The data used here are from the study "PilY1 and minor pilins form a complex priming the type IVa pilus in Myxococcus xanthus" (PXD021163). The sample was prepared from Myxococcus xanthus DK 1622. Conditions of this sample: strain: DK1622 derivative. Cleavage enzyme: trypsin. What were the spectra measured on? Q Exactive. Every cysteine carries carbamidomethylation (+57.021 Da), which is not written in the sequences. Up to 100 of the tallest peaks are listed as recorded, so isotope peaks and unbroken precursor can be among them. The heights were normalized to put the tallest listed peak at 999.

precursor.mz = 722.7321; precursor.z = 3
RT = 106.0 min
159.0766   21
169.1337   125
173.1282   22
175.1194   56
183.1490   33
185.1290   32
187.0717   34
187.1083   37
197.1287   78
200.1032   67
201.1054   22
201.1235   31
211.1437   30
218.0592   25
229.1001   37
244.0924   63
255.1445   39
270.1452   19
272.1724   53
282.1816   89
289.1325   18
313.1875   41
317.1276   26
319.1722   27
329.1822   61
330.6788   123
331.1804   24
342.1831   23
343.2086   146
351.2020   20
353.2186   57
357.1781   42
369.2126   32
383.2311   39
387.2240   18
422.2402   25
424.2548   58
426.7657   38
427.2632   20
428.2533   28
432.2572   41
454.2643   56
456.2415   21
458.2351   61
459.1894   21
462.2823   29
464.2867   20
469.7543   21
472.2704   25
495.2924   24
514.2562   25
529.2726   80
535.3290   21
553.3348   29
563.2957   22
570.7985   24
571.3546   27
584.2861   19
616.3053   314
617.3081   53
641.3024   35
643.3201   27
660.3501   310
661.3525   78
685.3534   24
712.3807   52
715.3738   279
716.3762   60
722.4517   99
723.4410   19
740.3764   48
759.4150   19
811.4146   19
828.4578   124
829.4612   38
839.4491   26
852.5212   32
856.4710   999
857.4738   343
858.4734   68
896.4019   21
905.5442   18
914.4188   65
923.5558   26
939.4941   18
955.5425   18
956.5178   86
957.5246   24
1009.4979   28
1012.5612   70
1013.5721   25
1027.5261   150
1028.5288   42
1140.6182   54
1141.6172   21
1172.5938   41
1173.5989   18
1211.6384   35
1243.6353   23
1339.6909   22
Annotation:
  175.12 y1
  319.17 y3
  432.26 y4
  563.30 y5
  660.35 y6
  330.68 y6++
  759.42 y7
  856.47 y8
  955.54 y9
  1012.56 y10
  1172.59 y11
  1243.64 y12
  187.11 b2
  387.22 b4
  852.52 b9
  923.56 b10
  1211.64 b13
  643.32 y6-NH3
  839.45 y8-NH3
  282.18 b3-H2O
  369.21 b4-H2O
  553.33 b6-H2O
  905.54 b10-H2O
  169.13 int VP-CO
  173.13 int SL-CO
  183.15 int PL-CO
  185.13 int LA
  197.13 int VP
  201.11 int PM-CO
  201.12 int SL
  211.14 int PL
  218.06 int CG
  229.10 int PM
  317.13 int CGV
  342.18 int PMI
  353.22 int APLA
  424.25 int PLAAA
  584.29 int PLAAAC
  331.18 y6++ isotope
  661.35 y6 isotope
  857.47 y8 isotope
  858.47 y8 2nd isotope
  1013.57 y10 isotope
  1173.60 y11 isotope
Candidate: VSLSLAPLAAACGVPVPMISGR (confidence 0.99)
PTMs: only the fixed ones | Theoretical neutral mass: 2165.1701 Da | Bonds covered: 14 of 21 | Protein: thymidine phosphorylase (pdp, Q1D0H5) | Location: 91-112 | Species: Myxococcus xanthus | Observed mass: 2165.174 Da
Probable second peptide in the scan: GEGLVDGSQALLAQLVSADAPR (3+), giving b2 187.07, b3 244.09, y2 272.17, y3 343.21, b4 357.18, y4 458.24, y5 529.27, y6 616.31, y7 715.37, y8 828.46, b10 914.42, y9 956.52, b14 1339.69